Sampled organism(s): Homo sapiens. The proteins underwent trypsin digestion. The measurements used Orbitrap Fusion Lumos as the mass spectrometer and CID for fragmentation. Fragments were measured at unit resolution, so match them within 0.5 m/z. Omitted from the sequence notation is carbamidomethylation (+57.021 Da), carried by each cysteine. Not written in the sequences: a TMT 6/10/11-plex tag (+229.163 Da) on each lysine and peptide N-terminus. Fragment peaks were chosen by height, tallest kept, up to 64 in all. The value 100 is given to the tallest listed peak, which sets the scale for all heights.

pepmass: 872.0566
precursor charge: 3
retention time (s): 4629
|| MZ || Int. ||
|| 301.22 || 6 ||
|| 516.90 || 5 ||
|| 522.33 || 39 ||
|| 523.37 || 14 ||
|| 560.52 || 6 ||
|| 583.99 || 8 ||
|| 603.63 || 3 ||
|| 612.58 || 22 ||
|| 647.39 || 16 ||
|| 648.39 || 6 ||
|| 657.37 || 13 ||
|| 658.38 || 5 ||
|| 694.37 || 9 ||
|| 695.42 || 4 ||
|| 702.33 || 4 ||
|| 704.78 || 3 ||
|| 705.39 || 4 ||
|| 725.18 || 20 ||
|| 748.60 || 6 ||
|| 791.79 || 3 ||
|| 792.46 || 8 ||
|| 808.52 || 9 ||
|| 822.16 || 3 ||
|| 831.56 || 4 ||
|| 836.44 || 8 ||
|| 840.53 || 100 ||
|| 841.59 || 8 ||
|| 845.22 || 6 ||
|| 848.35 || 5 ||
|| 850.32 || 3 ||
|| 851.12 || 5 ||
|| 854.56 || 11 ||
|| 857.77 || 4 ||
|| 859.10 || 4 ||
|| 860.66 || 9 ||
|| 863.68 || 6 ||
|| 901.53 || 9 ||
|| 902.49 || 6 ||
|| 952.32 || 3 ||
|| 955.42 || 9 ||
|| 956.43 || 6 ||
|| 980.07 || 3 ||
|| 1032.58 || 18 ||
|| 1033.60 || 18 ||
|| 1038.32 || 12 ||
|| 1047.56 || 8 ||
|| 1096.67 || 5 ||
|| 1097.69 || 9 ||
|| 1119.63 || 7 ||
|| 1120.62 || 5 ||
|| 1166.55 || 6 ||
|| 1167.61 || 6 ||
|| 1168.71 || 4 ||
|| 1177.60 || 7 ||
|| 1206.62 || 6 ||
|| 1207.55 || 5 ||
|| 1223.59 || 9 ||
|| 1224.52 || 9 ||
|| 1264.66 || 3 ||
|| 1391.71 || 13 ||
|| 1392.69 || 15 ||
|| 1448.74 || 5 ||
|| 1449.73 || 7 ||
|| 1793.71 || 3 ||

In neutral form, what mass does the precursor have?
2613.148 Da, obtained as 3 × (m/z − 1.00728).

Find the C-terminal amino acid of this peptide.
Residue: arginine (R).

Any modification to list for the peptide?
Yes, the peptide bears oxidation on M18.

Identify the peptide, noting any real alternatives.
APGSDPFMSSGQGPNGGM[+15.9949]GDPYSR
Probability: 99%

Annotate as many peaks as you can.
301.22: b1 | 522.33: y4 | 523.37: y4 isotope | 583.99: y11(2+) | 612.58: y12(2+) | 657.37: b5 | 658.38: b5 isotope | 694.37: y6 | 695.42: y6 isotope | 704.78: y14(2+) | 725.18: b13(2+) | 748.60: y15(2+) | 791.79: y16(2+) | 859.10: b16(2+) | 901.53: b7 | 902.49: b7 isotope | 955.42: y9 | 956.43: y9 isotope | 1032.58: b8 | 1119.63: b9 | 1120.62: b9 isotope | 1166.55: y11 | 1206.62: b10 | 1223.59: y12 | 1391.71: b12 | 1448.74: b13

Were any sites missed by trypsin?
No, none.

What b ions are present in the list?
b1, b5, b7, b8, b9, b10, b12, b13 and b16.